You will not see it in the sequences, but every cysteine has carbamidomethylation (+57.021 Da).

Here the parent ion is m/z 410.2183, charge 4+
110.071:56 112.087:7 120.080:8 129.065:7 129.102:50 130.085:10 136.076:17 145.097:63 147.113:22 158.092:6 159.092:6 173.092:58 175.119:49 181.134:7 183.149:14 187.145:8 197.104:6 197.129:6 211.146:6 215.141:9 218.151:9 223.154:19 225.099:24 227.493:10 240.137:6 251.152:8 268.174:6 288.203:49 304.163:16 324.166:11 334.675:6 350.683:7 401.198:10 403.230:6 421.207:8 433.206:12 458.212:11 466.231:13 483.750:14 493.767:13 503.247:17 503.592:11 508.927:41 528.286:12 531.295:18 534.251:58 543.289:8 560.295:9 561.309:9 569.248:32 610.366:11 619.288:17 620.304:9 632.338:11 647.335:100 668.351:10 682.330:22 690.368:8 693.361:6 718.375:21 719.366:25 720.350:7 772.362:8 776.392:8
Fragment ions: 175.119 (y_1 +R); 288.203 (y_2 +L); 403.230 (y_3 +N[+0.9840]); 531.295 (y_4 +Q); 668.351 (y_5 +H); 334.675 (y_5²⁺); 458.212 (y_7²⁺ +CS); 466.231 (y_11³⁺); 508.927 (y_12³⁺ +K); 158.092 (y_1-NH3); 110.071 (immonium H); 112.087 (immonium R-NH3)
Rank 1: IKRPIDCSHQN[+0.9840]LR
Match probability: 98%
Modifications: deamidation on N11 | Elemental formula: C68H116N24O21S | Calculated mass: 1636.8468 Da | Error: -1.6 ppm | Share of listed intensity explained: 24% | Bonds covered: 8 of 12 | Protein: Alpha-2-macroglobulin like 1 (A2ML1, F1MB32) | Observed mass: 1636.844 Da

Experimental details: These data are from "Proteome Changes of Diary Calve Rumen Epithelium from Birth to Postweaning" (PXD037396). The material is from Bos taurus. The sample: strain: Holstein; material: rumen epithelium. Enzyme used for proteolysis: trypsin. MS/MS on Q Exactive HF, fragmentation by HCD.